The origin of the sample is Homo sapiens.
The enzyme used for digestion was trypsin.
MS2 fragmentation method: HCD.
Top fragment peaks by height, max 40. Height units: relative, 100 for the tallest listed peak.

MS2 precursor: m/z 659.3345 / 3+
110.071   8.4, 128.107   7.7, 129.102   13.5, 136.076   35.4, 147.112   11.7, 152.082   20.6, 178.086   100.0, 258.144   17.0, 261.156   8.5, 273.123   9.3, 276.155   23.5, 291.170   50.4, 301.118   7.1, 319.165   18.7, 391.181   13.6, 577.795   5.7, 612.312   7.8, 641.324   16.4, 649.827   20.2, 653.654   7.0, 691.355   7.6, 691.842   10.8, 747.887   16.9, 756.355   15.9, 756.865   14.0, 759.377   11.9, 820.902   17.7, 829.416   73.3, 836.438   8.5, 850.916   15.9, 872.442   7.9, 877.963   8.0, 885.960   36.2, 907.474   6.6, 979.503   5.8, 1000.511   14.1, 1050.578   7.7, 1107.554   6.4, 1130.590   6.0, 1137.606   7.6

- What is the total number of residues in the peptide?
  Peptide length = 15 residues.

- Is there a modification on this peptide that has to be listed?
  Yes. Reportable: acetylation on the N-terminus.

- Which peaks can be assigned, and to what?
  110.071: immonium H
129.102: y(1)-H2O
136.076: immonium Y
147.112: y(1)
178.086: a(1)
258.144: y(2)-H2O
276.155: y(2)
291.170: a(2)
319.165: b(2)
391.181: y(3)
641.324: y(5)
653.654: precursor-NH3(3+)
691.355: y(11)(2+)
747.887: y(12)(2+)
756.355: y(6)
820.902: y(13)-NH3(2+)
829.416: y(13)(2+)
850.916: b(13)(2+)
885.960: y(14)(2+)
979.503: b(7)
1107.554: b(8)

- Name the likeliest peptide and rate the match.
  [+42.0106]-YLYLRNNQIDHIDEK (very high, 99%)

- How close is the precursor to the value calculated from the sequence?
  That is an error of +0.9 ppm, since the calculated m/z is 659.3339.

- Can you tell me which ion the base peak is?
  m/z: 178.086 | Ion: a(1) | Description: the first residue (Y), charge 1+, minus CO

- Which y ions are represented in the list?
  y1, y2, y3, y5, y6, y11, y12, y13 and y14.